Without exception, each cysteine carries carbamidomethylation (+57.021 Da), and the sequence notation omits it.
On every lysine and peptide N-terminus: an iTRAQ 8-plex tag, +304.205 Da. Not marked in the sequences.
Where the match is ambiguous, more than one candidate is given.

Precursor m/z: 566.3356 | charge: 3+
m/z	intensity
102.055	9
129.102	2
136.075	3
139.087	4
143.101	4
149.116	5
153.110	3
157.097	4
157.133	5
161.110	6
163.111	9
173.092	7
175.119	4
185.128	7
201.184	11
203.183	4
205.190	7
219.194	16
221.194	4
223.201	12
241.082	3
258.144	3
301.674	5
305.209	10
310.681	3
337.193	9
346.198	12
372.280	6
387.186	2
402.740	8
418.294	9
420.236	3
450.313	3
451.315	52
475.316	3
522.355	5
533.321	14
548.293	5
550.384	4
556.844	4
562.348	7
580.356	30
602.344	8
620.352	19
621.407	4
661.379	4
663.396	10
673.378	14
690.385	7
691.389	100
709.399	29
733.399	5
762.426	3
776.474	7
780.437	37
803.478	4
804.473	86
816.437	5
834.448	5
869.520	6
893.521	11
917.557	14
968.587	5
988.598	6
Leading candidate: LDSAILAEEK (prob. 99%)
Modified residues: only the fixed ones
Protein: Adenosine kinase (PHATRDRAFT_51242, B7GCE4)
Stretches of unproven order: none
Fragment matches:
m/z 102.06: immonium E
m/z 157.13: internal AI-CO
m/z 185.13: internal AI
m/z 305.21: cleaved tag
m/z 346.20: y3-H2O 2+
m/z 387.19: internal DSAI
m/z 418.29: b1
m/z 451.32: y1
m/z 533.32: b2
m/z 562.35: y2-H2O
m/z 580.36: y2
m/z 602.34: b3-H2O
m/z 620.35: b3
m/z 663.40: a4
m/z 673.38: b4-H2O
m/z 691.39: b4
m/z 709.40: y3
m/z 762.43: y4-H2O
m/z 776.47: a5
m/z 780.44: y4
m/z 804.47: b5
m/z 893.52: y5
m/z 917.56: b6
m/z 988.60: b7

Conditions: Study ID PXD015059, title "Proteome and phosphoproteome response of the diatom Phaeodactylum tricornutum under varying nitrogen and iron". The sample originates from Phaeodactylum tricornutum. The sample: material: cells. Protease: trypsin. The experiment used LTQ Orbitrap Velos as its mass spectrometer.